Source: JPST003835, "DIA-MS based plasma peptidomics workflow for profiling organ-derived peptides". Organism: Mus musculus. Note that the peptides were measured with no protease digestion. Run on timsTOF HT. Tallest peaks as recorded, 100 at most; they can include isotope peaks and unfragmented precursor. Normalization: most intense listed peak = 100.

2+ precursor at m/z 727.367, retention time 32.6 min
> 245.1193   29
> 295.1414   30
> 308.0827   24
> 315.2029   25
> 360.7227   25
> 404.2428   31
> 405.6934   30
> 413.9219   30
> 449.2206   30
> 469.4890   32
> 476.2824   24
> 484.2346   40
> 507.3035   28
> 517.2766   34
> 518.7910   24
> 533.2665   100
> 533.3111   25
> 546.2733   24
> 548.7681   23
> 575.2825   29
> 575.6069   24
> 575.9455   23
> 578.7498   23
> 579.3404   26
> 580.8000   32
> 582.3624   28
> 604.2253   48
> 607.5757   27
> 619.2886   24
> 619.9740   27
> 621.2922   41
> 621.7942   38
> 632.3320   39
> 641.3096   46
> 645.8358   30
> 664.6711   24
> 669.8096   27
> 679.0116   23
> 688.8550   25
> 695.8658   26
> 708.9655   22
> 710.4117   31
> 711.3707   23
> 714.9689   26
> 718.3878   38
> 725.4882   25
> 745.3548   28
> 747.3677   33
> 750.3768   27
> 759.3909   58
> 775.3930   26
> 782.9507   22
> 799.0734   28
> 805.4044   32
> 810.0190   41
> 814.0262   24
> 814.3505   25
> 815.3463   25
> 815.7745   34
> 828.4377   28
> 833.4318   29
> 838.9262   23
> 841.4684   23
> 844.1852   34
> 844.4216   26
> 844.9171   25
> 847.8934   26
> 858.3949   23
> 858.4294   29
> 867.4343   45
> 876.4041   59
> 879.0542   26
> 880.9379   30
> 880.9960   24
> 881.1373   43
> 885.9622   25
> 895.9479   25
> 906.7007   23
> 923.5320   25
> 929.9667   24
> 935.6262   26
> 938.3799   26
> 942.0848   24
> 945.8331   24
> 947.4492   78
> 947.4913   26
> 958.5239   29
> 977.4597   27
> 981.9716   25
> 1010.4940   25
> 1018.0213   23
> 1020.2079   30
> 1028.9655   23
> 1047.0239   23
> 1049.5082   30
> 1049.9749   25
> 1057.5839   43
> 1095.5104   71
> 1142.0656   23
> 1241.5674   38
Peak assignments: y6 = 533.2665, y7 = 632.3320, y8 = 747.3677, y9 = 876.4041, y10 = 947.4492, y12 = 1241.5674, y12^2 = 621.2922, b4 = 507.3035, y9-18 = 858.3949, y12^2 13C = 621.7942
Peptide call: LVFFAEDVGSNKGA - 90%
Mods: none; Molecular formula: C66H100N16O21; Theoretical neutral mass: 1452.7249 Da; Share of listed intensity explained: 16%; Bond coverage: 6 of 13; Protein: Amyloid-beta precursor protein (App, P12023); Protein's organism: Mus musculus; Observed mass: 1452.719 Da; Residues the ladder does not order: L1-V2, G9-A14